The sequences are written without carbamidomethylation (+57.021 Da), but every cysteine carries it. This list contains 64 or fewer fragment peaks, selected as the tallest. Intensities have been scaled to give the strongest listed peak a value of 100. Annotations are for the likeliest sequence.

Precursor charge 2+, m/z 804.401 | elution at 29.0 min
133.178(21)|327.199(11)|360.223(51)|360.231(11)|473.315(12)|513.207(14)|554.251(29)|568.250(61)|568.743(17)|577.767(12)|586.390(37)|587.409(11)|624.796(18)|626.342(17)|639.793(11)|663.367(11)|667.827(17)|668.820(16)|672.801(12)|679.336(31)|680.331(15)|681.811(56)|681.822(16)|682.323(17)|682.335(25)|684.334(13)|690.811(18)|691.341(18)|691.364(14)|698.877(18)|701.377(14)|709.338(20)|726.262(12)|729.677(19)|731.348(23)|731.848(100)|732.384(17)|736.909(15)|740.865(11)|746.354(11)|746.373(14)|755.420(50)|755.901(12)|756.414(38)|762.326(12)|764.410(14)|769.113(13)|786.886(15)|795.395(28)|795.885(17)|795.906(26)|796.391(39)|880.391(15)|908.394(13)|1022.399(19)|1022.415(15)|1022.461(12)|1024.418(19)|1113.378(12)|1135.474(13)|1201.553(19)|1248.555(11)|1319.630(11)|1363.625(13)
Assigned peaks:
m/z 568.25: b8(2+)
m/z 681.81: b10(2+)
m/z 360.22: y3
m/z 755.42: p-98(2+)
m/z 586.39: y5
m/z 679.34: y10(2+)
m/z 795.40: p-18(2+)
m/z 731.35: b11(2+)
m/z 1201.55: y9
m/z 624.80: b9(2+)
m/z 795.89: p-17(2+)
m/z 1022.42: b7
m/z 1135.47: b8
m/z 672.80: b10-18(2+)
m/z 473.32: y4
m/z 1248.56: b9
Peptide: HLREY(+79.97)QDLLNVK, 0.99
Calculated mass: 1606.7869 Da; Explained intensity: 34%; Bond coverage: 7 of 11; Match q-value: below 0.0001; Observed mass: 1606.787 Da; Order taken from the database: H1-L2, E4-D7

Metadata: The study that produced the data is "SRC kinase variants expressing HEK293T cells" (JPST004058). Sample source (organism): Homo sapiens. Sample conditions: strain: HEK293T; material: cell lysate; extract: TiO2 phosphopeptide enrichment. The digesting enzyme was trypsin.